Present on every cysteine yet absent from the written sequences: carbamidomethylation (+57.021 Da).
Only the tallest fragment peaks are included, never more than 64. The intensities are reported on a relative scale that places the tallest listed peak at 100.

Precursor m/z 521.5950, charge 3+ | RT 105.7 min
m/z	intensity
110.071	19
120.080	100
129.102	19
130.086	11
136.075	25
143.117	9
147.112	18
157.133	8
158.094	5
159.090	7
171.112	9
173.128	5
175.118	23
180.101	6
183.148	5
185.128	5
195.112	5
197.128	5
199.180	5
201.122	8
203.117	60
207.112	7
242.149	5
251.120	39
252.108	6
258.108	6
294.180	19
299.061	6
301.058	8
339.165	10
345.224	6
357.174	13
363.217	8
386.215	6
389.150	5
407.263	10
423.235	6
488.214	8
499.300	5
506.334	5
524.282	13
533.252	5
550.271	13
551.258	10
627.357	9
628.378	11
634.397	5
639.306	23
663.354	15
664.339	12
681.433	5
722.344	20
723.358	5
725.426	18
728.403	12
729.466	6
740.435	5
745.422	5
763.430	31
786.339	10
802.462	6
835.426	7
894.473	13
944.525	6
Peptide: NHQGLLLM(+15.99)DTTFR via the M+1 peak
Posterior probability: 80%
Not ruled out: NHQ(+0.98)GLLLM(+15.99)DTTFR 5%
The 1 Da shift has two readings: isotope or deamidation.
Measured neutral mass: 1561.763 Da (M+1 peak)
Fragment assignments (first sequence):
- y1, 175.118
- y3, 423.235
- y4, 524.282
- y5, 639.306
- y6, 786.339
- b2, 252.108
- b5, 550.271
- b6, 663.354
- y1-NH3, 158.094
- y3-H2O(2+), 203.117
- y6-CH4SO, 722.344
- y7-CH4SO, 835.426
- Imm-H, 110.071
- Imm-F, 120.080

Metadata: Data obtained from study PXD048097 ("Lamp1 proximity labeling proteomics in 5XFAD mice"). The biological material was derived from Mus musculus. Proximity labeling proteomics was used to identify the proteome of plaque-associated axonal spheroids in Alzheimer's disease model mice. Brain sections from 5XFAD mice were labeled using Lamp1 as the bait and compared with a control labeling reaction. Recorded for this sample: treatment: proximity labeling with Lamp1 bait. Protein cleavage by trypsin. Precursors were fragmented using HCD; instrument: Q Exactive.